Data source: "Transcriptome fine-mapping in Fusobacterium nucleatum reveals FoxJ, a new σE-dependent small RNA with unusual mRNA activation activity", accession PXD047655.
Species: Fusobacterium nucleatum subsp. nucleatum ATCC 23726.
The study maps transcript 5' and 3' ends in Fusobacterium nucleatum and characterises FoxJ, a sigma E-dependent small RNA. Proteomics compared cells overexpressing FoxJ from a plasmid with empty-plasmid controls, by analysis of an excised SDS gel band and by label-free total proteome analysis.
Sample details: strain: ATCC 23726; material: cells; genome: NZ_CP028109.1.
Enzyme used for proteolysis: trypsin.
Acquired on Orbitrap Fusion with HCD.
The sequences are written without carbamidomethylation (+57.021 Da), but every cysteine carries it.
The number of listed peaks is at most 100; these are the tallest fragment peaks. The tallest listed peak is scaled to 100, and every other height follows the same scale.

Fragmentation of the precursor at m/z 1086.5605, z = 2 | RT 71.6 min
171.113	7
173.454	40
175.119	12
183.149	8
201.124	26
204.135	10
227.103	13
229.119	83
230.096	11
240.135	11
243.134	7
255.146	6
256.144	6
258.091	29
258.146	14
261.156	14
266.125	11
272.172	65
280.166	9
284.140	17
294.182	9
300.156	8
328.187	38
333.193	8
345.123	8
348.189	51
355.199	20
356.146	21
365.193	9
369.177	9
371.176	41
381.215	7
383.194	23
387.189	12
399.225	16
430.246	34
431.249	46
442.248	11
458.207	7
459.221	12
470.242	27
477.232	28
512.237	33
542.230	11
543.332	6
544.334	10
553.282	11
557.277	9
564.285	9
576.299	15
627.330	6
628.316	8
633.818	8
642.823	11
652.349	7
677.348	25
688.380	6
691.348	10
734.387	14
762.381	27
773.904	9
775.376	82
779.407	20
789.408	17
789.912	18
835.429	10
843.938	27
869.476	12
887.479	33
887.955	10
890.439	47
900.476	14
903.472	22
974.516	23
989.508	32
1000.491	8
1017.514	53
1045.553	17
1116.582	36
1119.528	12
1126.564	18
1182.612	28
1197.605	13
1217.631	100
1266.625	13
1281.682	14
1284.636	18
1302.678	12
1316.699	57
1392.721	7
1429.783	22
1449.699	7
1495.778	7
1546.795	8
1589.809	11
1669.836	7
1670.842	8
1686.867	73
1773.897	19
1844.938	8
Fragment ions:
175.12	y1 +R
272.17	y2 +P
564.29	y4 +YE
775.38	y6 +PN
903.47	y7 +K
1017.51	y8 +N
1116.58	y9 +V
1217.63	y10 +T
1316.70	y11 +V
1429.78	y12 +L
1589.81	y13 +C
1686.87	y14 +P
843.94	y14++
1773.90	y15 +S
1844.94	y16 +A
229.12	b2 +VE
328.19	b3 +V
399.23	b4 +A
255.15	y2-NH3
1000.49	y8-NH3
1669.84	y14-NH3
835.43	y14-NH3++
381.22	b4-H2O
201.12	a2
240.14	internal-VAS-H2O
258.15	internal-VAS
300.16	internal-EVA
345.12	internal-SPC
355.20	internal-VASP
371.18	internal-PCL
387.19	internal-EVAS
458.21	internal-SPCL
470.24	internal-PCLV
1670.84	y14-NH3 M+1
Putative peptide: VEVASPCLVTVNKPNYEPR [moderate, 70%]; VEVASPCIVTVNKPNYEPR [very low, 25%]
Leucine and isoleucine cannot be told apart here.
Neutral mass: 2171.106 Da